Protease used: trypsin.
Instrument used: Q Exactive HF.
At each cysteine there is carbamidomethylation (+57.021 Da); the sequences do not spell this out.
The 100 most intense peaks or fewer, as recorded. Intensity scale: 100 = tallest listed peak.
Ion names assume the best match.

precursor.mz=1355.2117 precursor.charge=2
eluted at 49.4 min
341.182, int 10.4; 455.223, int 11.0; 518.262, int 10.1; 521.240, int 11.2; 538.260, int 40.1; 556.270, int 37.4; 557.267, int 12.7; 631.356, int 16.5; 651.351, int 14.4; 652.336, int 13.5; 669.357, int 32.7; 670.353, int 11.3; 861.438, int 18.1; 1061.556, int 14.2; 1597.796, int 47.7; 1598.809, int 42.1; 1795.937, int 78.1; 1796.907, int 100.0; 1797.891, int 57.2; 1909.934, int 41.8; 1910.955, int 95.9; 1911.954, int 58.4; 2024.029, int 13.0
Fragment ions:
- 455.223: b5-H2O
- 518.262: y5
- 556.270: b6-H2O
- 631.356: y6
- 669.357: y12++
- 861.438: y8
- 1061.556: y10
- 1597.796: y14
- 1598.809: y14 isotope
- 1795.937: y16
- 1909.934: y17
Potential peptides:
#1 SANSLTLINPTPYYLTVTELNAGTR (confidence 90%)
Modifications: none | Calculated mass: 2708.4021 Da | Precursor error: +2.5 ppm | Explained intensity: 44% | Residues whose order the peaks leave open: S1-I8, P10-T11, P12-Y13, Y14-L15, T16-V17, T18-E19, N21-R25